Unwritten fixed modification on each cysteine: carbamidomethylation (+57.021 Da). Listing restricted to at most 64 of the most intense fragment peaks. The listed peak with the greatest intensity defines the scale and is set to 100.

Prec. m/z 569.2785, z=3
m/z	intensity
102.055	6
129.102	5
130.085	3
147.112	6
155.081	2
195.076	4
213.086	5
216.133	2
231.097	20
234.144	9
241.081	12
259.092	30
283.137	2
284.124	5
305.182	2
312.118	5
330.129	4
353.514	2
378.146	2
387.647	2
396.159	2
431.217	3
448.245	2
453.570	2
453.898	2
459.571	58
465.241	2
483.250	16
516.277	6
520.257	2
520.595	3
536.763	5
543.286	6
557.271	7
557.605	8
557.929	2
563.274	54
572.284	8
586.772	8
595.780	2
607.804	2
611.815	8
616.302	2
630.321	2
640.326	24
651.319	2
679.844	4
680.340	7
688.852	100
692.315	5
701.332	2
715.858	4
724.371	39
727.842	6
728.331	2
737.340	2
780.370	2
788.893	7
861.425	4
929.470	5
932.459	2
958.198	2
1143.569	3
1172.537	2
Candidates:
  EEAPGHRPTTNPNASK | firm
PTMs: none
Elemental formula: C70H112N24O26
Calculated monoisotopic mass: 1704.8180 Da
Error: -2.5 ppm
Share of listed intensity explained: 85%
Cleavages seen: 12 of 15
From protein: Cysteine and glycine-rich protein 1 (CSRP1, P21291)
Protein positions: 93-108
Protein's organism: Homo sapiens
Ion assignments:
ion	m/z
a1	102.055
y1-H2O	129.102
y1-NH3	130.085
y1	147.112
int. PG	155.081
y2-H2O	216.133
a2	231.097
y2	234.144
b2-H2O	241.081
b2	259.092
int. PNA	283.137
y3	305.182
b3-H2O	312.118
b3	330.129
y13³⁺	459.571
y9²⁺	465.241
y14³⁺	483.250
y5	516.277
y10²⁺	543.286
prec-H2O³⁺	563.274
b11-H2O²⁺	586.772
b11²⁺	595.780
y11²⁺	611.815
y6	630.321
y12²⁺	640.326
y13-H2O²⁺	679.844
y13-NH3²⁺	680.340
y13²⁺	688.852
b13-H2O²⁺	692.315
b13²⁺	701.332
y14-NH3²⁺	715.858
y14²⁺	724.371
b14-H2O²⁺	727.842
b14-NH3²⁺	728.331
b15²⁺	780.370
y15²⁺	788.893
y9	929.470
b11-H2O	1172.537

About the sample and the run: Sample source (organism): Homo sapiens. MS2 fragmentation method: HCD.